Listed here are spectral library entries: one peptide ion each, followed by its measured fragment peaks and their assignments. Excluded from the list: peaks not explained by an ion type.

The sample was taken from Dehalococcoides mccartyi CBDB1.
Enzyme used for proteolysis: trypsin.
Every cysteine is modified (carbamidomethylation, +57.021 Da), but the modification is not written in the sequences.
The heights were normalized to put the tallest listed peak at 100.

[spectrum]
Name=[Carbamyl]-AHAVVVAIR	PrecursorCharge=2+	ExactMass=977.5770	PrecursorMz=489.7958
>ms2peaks
175.1189=14 y1
252.1090=47 b2
323.1463=36 b3
422.2155=12 b4
432.7744=51 y8++
458.3097=9 y4
481.2855=9 precursor-NH3++
481.7861=11 precursor-NH3++ isotope
557.3777=43 y5
656.4462=79 y6
727.4833=100 y7
Chance of being right: 85%